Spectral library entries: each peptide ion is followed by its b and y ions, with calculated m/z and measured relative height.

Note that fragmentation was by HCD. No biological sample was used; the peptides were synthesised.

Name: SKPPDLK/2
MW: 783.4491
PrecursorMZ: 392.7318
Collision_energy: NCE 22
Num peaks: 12
147.113 3 y1
216.134 28 b2
260.197 18 y2
285.168 7 y5^2
313.187 1 b3
319.679 1 b6^2
349.216 1 y6^2
375.224 1 y3
472.277 3 y4
525.267 11 b5
569.329 100 y5
638.351 1 b6

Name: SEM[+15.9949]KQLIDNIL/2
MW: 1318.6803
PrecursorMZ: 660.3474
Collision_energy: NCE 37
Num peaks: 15
132.102 15 y1
217.082 40 b2
245.186 30 y2
364.117 25 b3
367.181 8 b6^2
423.723 3 b7^2
481.237 16 b8^2
492.212 22 b4
538.258 21 b9^2
594.800 5 b10^2
620.271 58 b5
733.355 100 b6
846.439 33 b7
961.466 44 b8
1075.509 43 b9

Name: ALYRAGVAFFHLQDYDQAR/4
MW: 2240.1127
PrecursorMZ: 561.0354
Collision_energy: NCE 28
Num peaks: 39
175.119 2 y1
185.128 7 b2
245.124 1 y4^2
246.156 2 y2
252.650 1 b4^2
326.656 1 y5^2
366.214 1 b7^2
374.215 7 y3
401.732 1 b8^2
480.562 1 y11^3
489.242 7 y4
504.741 1 y8^2
573.270 9 y9^2
575.330 1 b5
617.330 2 b11^2
631.983 3 y16^3
632.352 10 b6
646.805 7 y10^2
652.305 5 y5
673.872 1 b12^2
686.338 100 y17^3
720.339 10 y11^2
724.032 19 y18^3
731.420 9 b7
737.901 1 b13^2
755.857 14 y12^2
767.332 6 y6
795.415 4 b14^2
802.457 2 b8
805.392 1 y13^2
833.902 1 y14^2
869.421 1 y15^2
876.946 1 b15^2
895.390 9 y7
934.460 1 b16^2
1008.474 7 y8
1096.594 1 b10
1145.533 1 y9
1292.602 1 y10

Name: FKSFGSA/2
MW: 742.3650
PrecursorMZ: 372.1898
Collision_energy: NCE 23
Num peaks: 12
177.087 100 y2
234.108 40 y3
276.171 66 b2
284.150 2 b5^2
327.666 10 b6^2
363.203 11 b3
381.177 7 y4
468.209 29 y5
510.271 22 b4
567.293 45 b5
596.304 61 y6
654.325 64 b6

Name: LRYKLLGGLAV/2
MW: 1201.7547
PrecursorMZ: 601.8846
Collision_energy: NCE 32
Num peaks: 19
118.086 34 y1
189.123 90 y2
270.192 27 b2
302.207 7 y3
359.229 6 y4
394.263 11 b6^2
422.774 14 b7^2
433.256 14 b3
451.285 79 b8^2
507.827 100 b9^2
543.345 95 b10^2
561.351 32 b4
674.435 72 b5
787.519 82 b6
844.540 41 b7
901.562 96 b8
933.577 11 y9
1014.646 52 b9
1085.683 22 b10

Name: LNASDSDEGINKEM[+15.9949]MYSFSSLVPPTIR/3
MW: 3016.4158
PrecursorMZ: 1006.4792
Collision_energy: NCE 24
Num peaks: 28
175.119 3 y1
228.134 6 b2
292.182 5 y5^2
299.171 2 b3
386.203 2 b4
486.303 2 y4
501.230 3 b5
583.356 100 y5
682.425 27 y6
703.289 3 b7
760.830 4 b14^2
795.509 9 y7
882.541 10 y8
907.882 4 b16^2
969.573 14 y9
1002.437 6 b10
1008.500 3 y17^2
1024.932 3 b18^2
1068.448 3 b19^2
1116.641 7 y10
1168.506 4 b21^2
1203.673 10 y11
1218.041 7 b22^2
1259.104 4 y22^2
1316.617 4 y23^2
1360.133 4 y24^2
1366.737 3 y12
1395.652 4 y25^2

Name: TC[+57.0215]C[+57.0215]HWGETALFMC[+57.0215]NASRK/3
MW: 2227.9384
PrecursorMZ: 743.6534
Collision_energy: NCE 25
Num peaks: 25
147.113 8 y1
262.086 8 b2
433.702 7 y7^2
507.236 16 y8^2
516.687 7 b8^2
552.205 10 b9^2
559.175 7 b4
563.778 8 y9^2
575.326 6 y5
608.747 17 b10^2
649.821 8 y11^2
682.282 8 b11^2
735.357 27 y6
742.853 100 y13^2
745.254 5 b5
835.893 22 y14^2
866.397 27 y7
904.422 21 y15^2
984.437 23 y16^2
1013.466 33 y8
1041.924 4 b17^2
1103.403 14 b9
1126.550 4 y9
1216.487 15 b10
1363.556 4 b11

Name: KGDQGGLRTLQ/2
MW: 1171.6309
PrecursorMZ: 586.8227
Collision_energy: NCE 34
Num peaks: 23
147.076 52 y1
186.124 20 b2
260.160 8 y2
301.151 100 b3
361.208 1 y3
406.722 4 b8^2
429.209 7 b4
436.751 3 y8^2
457.246 4 b9^2
486.231 2 b5
513.788 18 b10^2
517.309 6 y4
543.252 1 b6
630.393 4 y5
656.336 2 b7
687.415 9 y6
744.436 60 y7
812.437 2 b8
872.495 96 y8
913.485 3 b9
987.522 33 y9
1026.569 7 b10
1044.543 70 y10

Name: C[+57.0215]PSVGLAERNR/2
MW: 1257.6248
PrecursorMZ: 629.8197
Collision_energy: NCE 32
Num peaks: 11
175.119 100 y1
258.091 29 b2
289.162 33 y2
345.123 40 b3
444.191 14 b4
445.263 26 y3
501.278 47 y9^2
549.804 64 y10^2
814.376 13 b8
815.448 46 y7
1001.549 15 y9

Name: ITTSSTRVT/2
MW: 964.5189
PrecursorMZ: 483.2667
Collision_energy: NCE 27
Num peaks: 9
120.066 6 y1
215.139 30 b2
376.201 3 y7^2
426.725 2 y8^2
563.315 9 y5
650.347 22 y6
751.394 100 y7
846.468 2 b8
852.442 39 y8